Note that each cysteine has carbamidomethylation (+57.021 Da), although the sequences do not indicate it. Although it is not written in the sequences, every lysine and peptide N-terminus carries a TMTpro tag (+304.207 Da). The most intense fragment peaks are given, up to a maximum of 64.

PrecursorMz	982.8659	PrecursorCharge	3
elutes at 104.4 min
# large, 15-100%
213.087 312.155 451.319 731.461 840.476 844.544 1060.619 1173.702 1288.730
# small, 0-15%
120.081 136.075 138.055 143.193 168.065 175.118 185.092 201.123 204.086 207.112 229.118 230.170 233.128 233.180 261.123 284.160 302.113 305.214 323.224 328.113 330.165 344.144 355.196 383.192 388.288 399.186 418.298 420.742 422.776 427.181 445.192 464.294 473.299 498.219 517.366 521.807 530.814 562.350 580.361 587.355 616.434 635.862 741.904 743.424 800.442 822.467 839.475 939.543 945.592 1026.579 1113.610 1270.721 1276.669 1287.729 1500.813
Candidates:
1. LVVDLTDIDPDVAYSSVPYEK (0.99)
Chemical formula: C122[13C]14H214N24[15N]4O43
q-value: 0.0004
Source protein: Leukotriene A-4 hydrolase (LTA4H, P09960)
Residues: 366-386
Residues the ladder does not order: P10-D11, V12-A13
Identified fragments: y_1 at 451.319; y_2 at 580.361; y_3 at 743.424; y_4 at 840.476; y_4++ at 420.742; y_5 at 939.543; y_6 at 1026.579; y_7 at 1113.610; y_8 at 1276.669; b_1 at 418.298; b_2 at 517.366; b_3 at 616.434; b_4 at 731.461; b_5 at 844.544; b_6 at 945.592; b_7 at 1060.619; b_8 at 1173.702; b_9 at 1288.730; b_11 at 1500.813; y_2-H2O at 562.350; y_4-H2O at 822.467; b_9-H2O at 1270.721; int(DP-CO) at 185.092; int(DL-CO) at 201.123; int(DP) at 213.087; int(DL) at 229.118; int(PY-CO) at 233.128; int(PY) at 261.123; int(SVP) at 284.160; int(PDV) at 312.155; int(DPD) at 328.113; int(DLT) at 330.165; int(DID) at 344.144; int(PDVA) at 383.192; int(DPDV) at 427.181; int(DLTD) at 445.192; immonium Y at 136.075; cleaved tag at 305.214

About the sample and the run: Origin (species): Homo sapiens. The peptides result from digestion with trypsin. Instrument: Orbitrap Exploris 480 (fragmentation by HCD).